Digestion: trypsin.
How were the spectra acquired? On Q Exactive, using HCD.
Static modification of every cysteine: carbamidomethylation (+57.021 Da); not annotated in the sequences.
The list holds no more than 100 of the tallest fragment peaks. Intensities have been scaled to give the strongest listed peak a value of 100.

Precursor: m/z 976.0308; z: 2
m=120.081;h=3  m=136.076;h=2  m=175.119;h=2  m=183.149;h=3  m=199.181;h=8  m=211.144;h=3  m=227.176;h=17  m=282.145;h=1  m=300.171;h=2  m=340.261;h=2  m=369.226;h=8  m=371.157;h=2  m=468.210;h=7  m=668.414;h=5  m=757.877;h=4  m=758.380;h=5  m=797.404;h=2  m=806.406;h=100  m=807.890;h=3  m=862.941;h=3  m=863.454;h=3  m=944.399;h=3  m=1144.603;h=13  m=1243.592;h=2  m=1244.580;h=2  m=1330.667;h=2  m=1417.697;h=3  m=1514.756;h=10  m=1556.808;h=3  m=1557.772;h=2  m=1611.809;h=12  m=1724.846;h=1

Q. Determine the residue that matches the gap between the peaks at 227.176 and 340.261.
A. Delta = 113.085; match: leucine or isoleucine (L/I) (residue mass 113.084).

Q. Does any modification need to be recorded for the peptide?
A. Modifications to report: none.

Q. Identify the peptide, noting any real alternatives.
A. IILPPSGEPYTDSVLPPR - confident, 99%

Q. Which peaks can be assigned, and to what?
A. imm. Y = 136.076; y1 = 175.119; internal-LP-28 = 183.149; a2 = 199.181; internal-LP = 211.144; b2 = 227.176; internal-PPS = 282.145; b3 = 340.261; y3 = 369.226; internal-PSGE = 371.157; internal-PPSGE = 468.210; y6 = 668.414; y14(2+) = 757.877; y14(2+) M+1 = 758.380; y15-18(2+) = 797.404; y15(2+) = 806.406; y16(2+) = 862.941; y10 = 1144.603; y12 = 1330.667; y13 = 1417.697; y14 = 1514.756; y15 = 1611.809

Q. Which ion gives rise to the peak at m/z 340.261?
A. The annotation at m/z 340.261 is b3, which stands for the first 3 residues (IIL), charge 1+.

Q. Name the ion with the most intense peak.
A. The ion observed at m/z 806.406 is y15(2+). It represents the last 15 residues (PPSGEPYTDSVLPPR), charge 2+.